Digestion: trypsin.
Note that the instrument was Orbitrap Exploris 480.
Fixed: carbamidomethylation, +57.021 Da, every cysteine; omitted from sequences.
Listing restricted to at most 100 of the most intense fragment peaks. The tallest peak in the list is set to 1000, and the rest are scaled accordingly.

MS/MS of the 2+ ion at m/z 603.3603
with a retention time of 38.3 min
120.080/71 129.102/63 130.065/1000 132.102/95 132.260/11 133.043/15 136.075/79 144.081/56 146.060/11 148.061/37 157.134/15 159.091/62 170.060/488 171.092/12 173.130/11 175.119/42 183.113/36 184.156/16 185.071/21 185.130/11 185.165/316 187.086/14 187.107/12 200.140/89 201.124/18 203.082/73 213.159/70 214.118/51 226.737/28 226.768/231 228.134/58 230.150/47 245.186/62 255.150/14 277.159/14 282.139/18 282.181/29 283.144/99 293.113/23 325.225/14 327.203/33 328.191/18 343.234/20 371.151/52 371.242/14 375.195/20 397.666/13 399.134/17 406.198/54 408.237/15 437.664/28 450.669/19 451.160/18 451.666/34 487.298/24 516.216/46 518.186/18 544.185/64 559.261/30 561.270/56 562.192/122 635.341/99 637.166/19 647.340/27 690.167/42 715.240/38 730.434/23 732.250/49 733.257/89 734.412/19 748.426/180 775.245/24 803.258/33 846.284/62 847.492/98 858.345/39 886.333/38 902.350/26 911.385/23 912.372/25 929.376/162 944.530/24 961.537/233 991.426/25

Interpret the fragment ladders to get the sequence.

With a charge of 2+, the precursor at m/z 603.3603 amounts to 1204.706 Da as a neutral molecule.

b ladder, starting at 1.007 for a proton, read from the N-terminus:
b2 230.150: +229.143 = perhaps K + T (order unknown)
b3 343.234: +113.084 = L/I
b5 635.341: +292.107 = perhaps E + Y (order unknown)
b6 748.426: +113.085 = L/I
b7 847.492: +99.066 = V
b8 961.537: +114.045 = N
From the final b ion to the whole peptide (MH+ minus water): 226.17 = perhaps L/I + L/I

Result: <gap 229.143>L<gap 292.107>LVN<gap 226.17>, incomplete where a mass is shown. Each L may be isoleucine.

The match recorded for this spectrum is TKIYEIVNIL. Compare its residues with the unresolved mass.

The gap of 229.143 is TK, calculated 229.143.
The gap of 292.107 is YE, calculated 292.106.
The gap of 226.17 is IL, calculated 226.168.
Whole peptide: calculated 1204.707 Da, measured 1204.706.

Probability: 0.99
Assignments:
132.102 y1+
136.075 Imm-Y
230.150 b2+
245.186 y2+
325.225 b3-H2O+
343.234 b3+
635.341 b5+
748.426 b6+
847.492 b7+
961.537 b8+